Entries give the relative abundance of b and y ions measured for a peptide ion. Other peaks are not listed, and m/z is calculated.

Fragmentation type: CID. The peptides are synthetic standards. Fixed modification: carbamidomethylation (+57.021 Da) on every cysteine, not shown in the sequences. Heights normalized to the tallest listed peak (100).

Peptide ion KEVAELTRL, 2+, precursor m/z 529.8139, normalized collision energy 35
258.145 8 b2
288.203 6 y2
316.192 1 y5^2
357.213 14 b3
386.216 1 b7^2
389.251 15 y3
401.245 1 y7^2
428.250 20 b4
464.267 42 b8^2
465.766 2 y8^2
502.335 30 y4
557.293 11 b5
631.377 33 y5
670.377 7 b6
702.414 62 y6
771.425 4 b7
801.483 96 y7
927.526 1 b8
930.525 100 y8

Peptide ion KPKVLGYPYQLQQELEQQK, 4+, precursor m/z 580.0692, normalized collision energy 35
189.472 1 b5^3
202.119 1 y3^2
226.155 2 b2
227.163 4 b4^2
266.640 1 y4^2
275.171 3 y2
295.185 2 b8^3
312.216 1 b6^2
323.182 4 y5^2
349.539 2 b9^3
354.250 2 b3
387.703 5 y6^2
392.225 16 b10^3
393.747 5 b7^2
403.230 11 y3
429.920 24 b11^3
442.274 3 b8^2
451.733 12 y7^2
453.318 3 b4
472.606 25 b12^3
515.293 39 b13^3
515.762 39 y8^2
523.805 16 b9^2
532.273 34 y4
558.307 100 b14^3
566.402 35 b5
587.835 92 b10^2
623.424 1 b6
636.333 4 y10^2
639.016 13 b16^3
644.377 47 b11^2
645.357 42 y5
698.041 11 y17^3
708.406 50 b12^2
717.865 6 y11^2
724.388 36 b18^3
730.392 28 y18^3
766.391 6 y12^2
774.399 28 y6
786.487 8 b7
847.923 1 y13^2
876.434 1 y14^2
883.540 2 b8
893.499 5 b15^2
902.458 33 y7
958.020 2 b16^2
1030.516 4 y8
1046.557 1 y17^2
1046.603 1 b9
1174.662 1 b10
1287.746 1 b11

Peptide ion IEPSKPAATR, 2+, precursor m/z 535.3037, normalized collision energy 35
175.119 1 y1
243.134 4 b2
258.150 1 y5^2
276.167 1 y2
278.160 1 b5^2
322.198 1 y6^2
340.187 1 b3
347.204 1 y3
365.714 1 y7^2
414.240 100 y8^2
418.241 1 y4
427.219 1 b4
478.762 3 y9^2
515.294 14 y5
555.314 1 b5
643.389 2 y6
730.421 1 y7
794.441 1 b8
827.473 18 y8
895.488 1 b9
956.516 1 y9

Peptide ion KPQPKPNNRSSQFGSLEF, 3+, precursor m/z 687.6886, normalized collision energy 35
226.137 2 b4^2
226.155 2 b2
290.184 1 b5^2
295.129 3 y2
338.711 1 b6^2
354.214 1 b3
408.213 1 y3
451.266 1 b4
495.245 1 y4
530.804 2 b9^2
552.266 12 y5
574.320 7 b10^2
579.283 1 y10^2
579.361 1 b5
617.836 5 b11^2
636.304 1 y11^2
681.865 2 b12^2
693.326 1 y12^2
699.335 1 y6
741.852 1 y13^2
755.400 15 b13^2
783.910 13 b14^2
790.457 1 b7
805.900 1 y14^2
827.393 36 y7
827.426 36 b15^2
854.426 3 y15^2
883.968 100 b16^2
904.500 1 b8
914.425 1 y8
918.455 1 y16^2
948.490 95 b17^2
966.982 10 y17^2
1001.457 1 y9
1060.601 1 b9
1157.559 1 y10
1234.665 1 b11
1271.601 1 y11
1482.697 1 y13
1707.845 1 y15

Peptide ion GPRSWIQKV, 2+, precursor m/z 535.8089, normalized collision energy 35
244.166 1 y4^2
246.181 18 y2
311.183 3 b3
337.205 1 y5^2
349.193 3 b6^2
374.240 5 y3
380.721 1 y6^2
398.215 3 b4
413.222 9 b7^2
458.772 4 y7^2
477.269 56 b8^2
507.298 15 y8^2
584.294 9 b5
673.403 1 y5
697.378 56 b6
760.435 2 y6
825.437 100 b7
916.536 1 y7
953.532 5 b8
1013.589 1 y8

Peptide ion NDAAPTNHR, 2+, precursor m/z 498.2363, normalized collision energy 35
175.119 2 y1
230.077 18 b2
264.138 1 y4^2
301.114 44 b3
312.664 11 y5^2
348.183 4 y6^2
372.151 22 b4
383.701 28 y7^2
411.180 1 b8^2
426.221 2 y3
441.215 8 y8^2
469.204 3 b5
527.268 2 y4
570.252 1 b6
624.321 100 y5
684.295 1 b7
695.358 26 y6
766.395 8 y7
821.354 2 b8
881.422 1 y8

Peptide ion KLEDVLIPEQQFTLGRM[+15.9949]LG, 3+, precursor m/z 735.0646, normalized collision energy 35
242.186 1 b2
275.144 1 y5^2
331.686 1 y6^2
336.159 2 y3
349.708 1 b6^2
371.229 1 b3
382.210 1 y7^2
406.250 1 b7^2
455.744 2 y8^2
486.256 1 b4
492.260 5 y4
519.297 1 b9^2
519.774 1 y9^2
549.281 25 y5
583.803 2 y10^2
585.324 4 b5
647.356 7 b11^2
648.324 3 y11^2
662.365 7 y6
696.851 100 y12^2
698.408 21 b6
720.890 12 b12^2
753.393 5 y13^2
763.413 13 y7
771.414 10 b13^2
809.935 2 y14^2
811.492 68 b7
827.956 21 b14^2
856.467 7 b15^2
859.469 1 y15^2
908.545 1 b8
910.482 7 y8
916.982 5 y16^2
934.517 23 b16^2
981.504 11 y17^2
1008.035 79 b17^2
1037.588 2 b9
1038.540 4 y9
1064.577 1 b18^2
1165.646 2 b10
1166.599 1 y10
1293.705 1 b11
1295.641 1 y11
1392.694 1 y12
1440.773 1 b12
1541.821 1 b13

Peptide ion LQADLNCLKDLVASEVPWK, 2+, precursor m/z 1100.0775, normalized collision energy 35
313.187 1 b3
333.192 5 y2
428.214 4 b4
430.245 98 y3
529.313 35 y4
541.298 3 b5
572.306 1 y10^2
586.292 1 b10^2
636.353 3 y11^2
642.834 5 b11^2
655.341 4 b6
658.356 6 y5
692.369 6 b12^2
745.388 22 y6
771.403 3 b14^2
815.372 7 b7
816.425 49 y7
829.932 4 y14^2
835.925 2 b15^2
885.459 2 b16^2
886.474 57 y15^2
915.493 24 y8
928.456 9 b8
933.985 3 b17^2
943.988 20 y16^2
979.506 20 y17^2
1028.578 27 y9
1043.536 8 y18^2
1056.551 12 b9
1143.604 40 y10
1171.578 21 b10
1271.699 29 y11
1284.662 17 b11
1383.730 39 b12
1384.783 36 y12
1454.767 21 b13
1541.799 7 b14
1544.814 16 y13
1658.857 18 y14
1670.842 28 b15
1769.910 100 b16
1771.941 16 y15
1866.963 1 b17
1886.968 2 y16
1958.005 3 y17

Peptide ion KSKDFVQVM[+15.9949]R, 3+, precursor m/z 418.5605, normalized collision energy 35
175.119 12 y1
211.115 4 y3^2
216.134 4 b2
230.132 1 b4^2
275.144 9 y4^2
303.666 3 b5^2
322.154 29 y2
324.679 7 y5^2
353.200 29 b6^2
421.223 17 y3
455.726 1 y7^2
459.256 6 b4
466.764 5 b8^2
519.774 7 y8^2
540.281 4 b9^2
549.281 97 y4
563.290 100 y9^2
606.325 5 b5
648.350 4 y5
705.393 7 b6
795.418 2 y6
833.452 1 b7
910.445 4 y7
932.520 1 b8

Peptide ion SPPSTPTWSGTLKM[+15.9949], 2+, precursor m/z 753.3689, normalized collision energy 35
282.145 5 b3
294.148 6 y2
369.177 4 b4
407.232 4 y3
470.225 16 b5
470.234 16 y8^2
508.280 1 y4
518.760 1 y9^2
565.301 8 y5
567.277 1 b6
569.284 2 y10^2
652.333 26 y6
661.326 90 y12^2
668.325 4 b7
709.853 45 y13^2
838.413 7 y7
854.404 9 b8
939.460 3 y8
941.436 4 b9
998.458 2 b10
1036.513 100 y9
1099.505 3 b11
1137.561 14 y10
1212.589 15 b12
1224.593 12 y11
1321.646 60 y12
1340.684 9 b13
1418.698 1 y13

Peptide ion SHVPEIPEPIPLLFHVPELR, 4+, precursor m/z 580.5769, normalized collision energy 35
175.119 1 y1
209.126 1 y3^2
211.113 1 b4^2
225.098 1 b2
257.653 1 y4^2
275.635 1 b5^2
288.203 2 y2
307.187 1 y5^2
324.167 7 b3
332.177 5 b6^2
337.531 1 y8^3
375.226 1 y9^3
375.716 1 y6^2
380.703 12 b7^2
407.577 7 y10^3
417.246 1 y3
421.219 1 b4
445.224 35 b8^2
445.271 35 y11^3
449.251 1 y7^2
477.622 49 y12^3
493.751 3 b9^2
505.793 1 y8^2
514.298 1 y4
520.636 1 y13^3
550.262 26 b5
550.293 26 b10^2
562.335 1 y9^2
590.682 2 y15^3
598.819 1 b11^2
602.670 1 b16^3
610.861 29 y10^2
613.367 1 y5
633.696 1 y16^3
635.021 2 b17^3
655.361 1 b12^2
663.346 100 b6
666.047 3 y17^3
667.403 1 y11^2
699.070 1 y18^3
711.903 1 b13^2
715.930 100 y12^2
744.756 1 y19^3
750.426 1 y6
760.399 1 b7
780.451 9 y13^2
853.967 1 b15^2
885.519 1 y15^2
889.441 11 b8
897.494 1 y7
903.501 1 b16^2
952.027 1 b17^2
986.494 1 b9
1010.578 1 y8
1099.578 1 b10
1220.715 1 y10

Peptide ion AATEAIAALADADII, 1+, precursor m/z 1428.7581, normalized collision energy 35
557.293 2 b6
617.314 1 y6
628.330 3 b7
699.367 6 b8
730.398 1 y7
801.435 1 y8
812.451 15 b9
872.472 1 y9
883.488 13 b10
985.556 1 y10
998.515 10 b11
1056.594 1 y11
1069.552 23 b12
1184.579 63 b13
1185.636 4 y12
1297.663 100 b14